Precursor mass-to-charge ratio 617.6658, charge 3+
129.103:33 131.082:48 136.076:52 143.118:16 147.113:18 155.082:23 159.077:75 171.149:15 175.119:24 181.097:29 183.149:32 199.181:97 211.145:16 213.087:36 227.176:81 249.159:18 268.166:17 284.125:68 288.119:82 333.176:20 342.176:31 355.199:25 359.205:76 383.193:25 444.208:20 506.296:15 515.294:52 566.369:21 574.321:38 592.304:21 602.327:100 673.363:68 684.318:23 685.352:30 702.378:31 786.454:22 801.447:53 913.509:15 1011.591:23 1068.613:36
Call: SAELPDAVGPIVQLQE[Carbamidomethyl]K
Match probability: 90%
Modified residues: carbamidomethylation on E16; Formula: C81H135N21O28; Calculated mass: 1849.9785 Da; Precursor error: -1.6 ppm; Intensity explained: 43%; Backbone bonds with an ion: 10 of 16; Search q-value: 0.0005; Organism: Homo sapiens; Stretches of unproven order: S1-A2, L4-A7, P10-I11, L14-Q15
Peak labels: 147.11 = y1, 333.18 = y2, 574.32 = y4, 702.38 = y5, 801.45 = y6, 1011.59 = y8, 506.30 = y8^2+, 1068.61 = y9, 159.08 = b2, 288.12 = b3, 684.32 = b7, 129.10 = y1-H2O, 444.21 = y3-NH3, 685.35 = y5-NH3, 383.19 = b4-H2O, 131.08 = a2, 268.17 = internal-GPI, 284.13 = internal-PDA

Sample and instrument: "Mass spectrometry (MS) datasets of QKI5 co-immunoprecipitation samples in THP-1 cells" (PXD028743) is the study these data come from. Organism of origin: Homo sapiens. Sample conditions: strain: THP-1; material: nuclear lysate; treatment: anti-QKI5 immunoprecipitation. The proteins underwent trypsin digestion. The mass spectrometer used was Q Exactive, with HCD as the fragmentation method.